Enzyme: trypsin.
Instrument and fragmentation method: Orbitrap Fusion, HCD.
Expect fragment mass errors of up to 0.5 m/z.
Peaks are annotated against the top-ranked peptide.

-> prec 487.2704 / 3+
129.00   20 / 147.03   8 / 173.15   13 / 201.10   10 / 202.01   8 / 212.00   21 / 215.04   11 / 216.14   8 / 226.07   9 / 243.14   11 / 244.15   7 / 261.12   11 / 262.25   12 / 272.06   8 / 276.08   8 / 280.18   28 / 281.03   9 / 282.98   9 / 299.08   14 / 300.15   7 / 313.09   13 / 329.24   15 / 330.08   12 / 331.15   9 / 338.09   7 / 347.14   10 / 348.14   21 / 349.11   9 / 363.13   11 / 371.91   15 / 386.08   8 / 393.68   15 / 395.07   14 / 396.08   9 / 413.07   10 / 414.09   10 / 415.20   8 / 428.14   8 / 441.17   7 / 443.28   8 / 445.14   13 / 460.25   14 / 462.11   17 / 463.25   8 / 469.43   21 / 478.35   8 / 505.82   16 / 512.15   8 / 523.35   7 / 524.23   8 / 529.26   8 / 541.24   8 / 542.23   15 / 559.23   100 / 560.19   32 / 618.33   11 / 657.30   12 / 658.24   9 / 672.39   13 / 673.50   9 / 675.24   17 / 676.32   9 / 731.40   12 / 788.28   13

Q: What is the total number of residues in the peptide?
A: Peptide length = 13 residues.

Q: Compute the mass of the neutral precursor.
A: The neutral mass is 1458.789 Da, from (m/z − 1.00728) × 3.

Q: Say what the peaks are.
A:
mz,ion
147.03,y1
261.12,y2
348.14,y3
462.11,y4
559.23,y5
672.39,y6
276.08,b2
347.14,b3
460.25,b4
675.24,b6
338.09,b6(2+)
788.28,b7
243.14,y2-H2O
445.14,y4-NH3
541.24,y5-H2O
542.23,y5-NH3
560.19,y5 13C
676.32,b6 13C

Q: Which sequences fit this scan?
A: M(+15.99)KALQSLIPNSNK, probability 99%

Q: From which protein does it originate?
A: Transcription factor SPATULA (SPT, Q9FUA4), residues 217 to 229 (not unique: other genes encoding it, 3).